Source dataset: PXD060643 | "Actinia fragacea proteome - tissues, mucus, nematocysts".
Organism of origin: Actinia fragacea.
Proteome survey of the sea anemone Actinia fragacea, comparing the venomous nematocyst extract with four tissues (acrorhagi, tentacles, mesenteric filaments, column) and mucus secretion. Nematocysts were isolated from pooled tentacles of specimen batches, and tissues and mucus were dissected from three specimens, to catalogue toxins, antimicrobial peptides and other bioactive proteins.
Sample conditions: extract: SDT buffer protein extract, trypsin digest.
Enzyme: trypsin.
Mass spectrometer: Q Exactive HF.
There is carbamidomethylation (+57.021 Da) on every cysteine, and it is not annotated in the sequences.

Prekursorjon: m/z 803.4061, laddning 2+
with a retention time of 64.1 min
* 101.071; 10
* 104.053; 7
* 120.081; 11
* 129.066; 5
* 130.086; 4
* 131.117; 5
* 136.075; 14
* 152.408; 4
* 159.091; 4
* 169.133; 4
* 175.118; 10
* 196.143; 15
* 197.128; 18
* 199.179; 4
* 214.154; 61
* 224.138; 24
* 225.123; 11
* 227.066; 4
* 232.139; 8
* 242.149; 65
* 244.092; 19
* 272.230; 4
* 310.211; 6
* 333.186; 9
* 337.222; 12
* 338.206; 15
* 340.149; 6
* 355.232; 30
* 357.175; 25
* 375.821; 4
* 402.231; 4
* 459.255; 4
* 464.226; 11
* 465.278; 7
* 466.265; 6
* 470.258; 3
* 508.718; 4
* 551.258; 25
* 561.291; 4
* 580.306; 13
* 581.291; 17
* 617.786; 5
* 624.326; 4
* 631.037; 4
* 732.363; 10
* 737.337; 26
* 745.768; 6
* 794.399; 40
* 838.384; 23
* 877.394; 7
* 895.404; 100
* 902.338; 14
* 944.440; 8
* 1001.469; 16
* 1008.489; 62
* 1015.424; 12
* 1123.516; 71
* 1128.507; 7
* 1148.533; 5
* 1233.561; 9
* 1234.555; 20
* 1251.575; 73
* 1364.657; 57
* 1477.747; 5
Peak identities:
- y1, 175.118
- y2, 232.139
- y3, 333.186
- y4, 464.226
- y5, 551.258
- y6, 737.337
- y7, 838.384
- y8, 895.404
- y9, 1008.489
- y10, 1123.516
- y11, 1251.575
- y12, 1364.657
- y13, 1477.747
- b2, 242.149
- b3, 355.232
- y8-18, 877.394
- y11-18, 1233.561
- y11-17, 1234.555
- b2-18, 224.138
- b2-17, 225.123
- b3-18, 337.222
- b3-17, 338.206
- b4-18, 465.278
- b4-17, 466.265
- b5-18, 580.306
- b5-17, 581.291
- a1, 101.071
- a2, 214.154
- prec-18^2+, 794.399
- int(QD), 244.092
- int(IQD), 357.175
- int(LIQD), 470.258
- M immonium, 104.053
- W immonium, 159.091
First choice: QLIQDLGTWSMTGR (secure)
Molecular formula: C69H112N20O22S
Precursor mass error: -0.3 ppm
Backbone bonds with an ion: 13 of 13
Observed mass: 1604.798 Da
Probable second peptide in the scan: NMHGDSPYLIMFGPDICGPGTK [z=3] - y4 402.231, y5 459.255, y7 732.363, b8 902.338, y9 944.440, y10 1001.469, b9 1015.424, b10 1128.507, y11 1148.533